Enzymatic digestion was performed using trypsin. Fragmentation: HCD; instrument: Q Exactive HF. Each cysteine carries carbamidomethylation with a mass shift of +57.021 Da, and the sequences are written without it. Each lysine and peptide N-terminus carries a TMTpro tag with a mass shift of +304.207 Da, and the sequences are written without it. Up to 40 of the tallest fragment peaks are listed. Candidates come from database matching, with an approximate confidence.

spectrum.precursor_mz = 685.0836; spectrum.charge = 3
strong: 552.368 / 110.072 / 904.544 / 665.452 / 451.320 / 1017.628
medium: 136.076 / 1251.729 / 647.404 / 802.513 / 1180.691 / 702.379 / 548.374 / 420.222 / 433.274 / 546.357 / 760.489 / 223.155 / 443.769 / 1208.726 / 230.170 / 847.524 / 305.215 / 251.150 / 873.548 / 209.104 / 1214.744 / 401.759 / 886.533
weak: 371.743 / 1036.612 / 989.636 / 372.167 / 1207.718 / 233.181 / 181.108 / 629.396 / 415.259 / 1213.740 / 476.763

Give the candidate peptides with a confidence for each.
QLTLSGIYAHITK - 99%

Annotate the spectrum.
552.368 = y2, 110.072 = H immonium, 904.544 = b6, 665.452 = y3, 451.320 = y1, 1017.628 = b7, 136.076 = Y immonium, 1251.729 = b9, 647.404 = b3, 802.513 = y4, 1180.691 = b8, 433.274 = b1, 546.357 = b2, 760.489 = b4, 223.155 = internal HI-CO, 847.524 = b5, 305.215 = cleaved tag, 251.150 = internal HI, 873.548 = y5, 209.104 = internal AH, 401.759 = y4²⁺, 886.533 = b6-H2O, 1036.612 = y6, 989.636 = a7, 372.167 = internal YAH, 181.108 = internal AH-CO, 629.396 = b3-H2O

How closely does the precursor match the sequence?
Computed m/z 685.0816, giving +3.0 ppm error.

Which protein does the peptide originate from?
Forkhead box protein K1 (FOXK1, P85037), residues 325 to 337.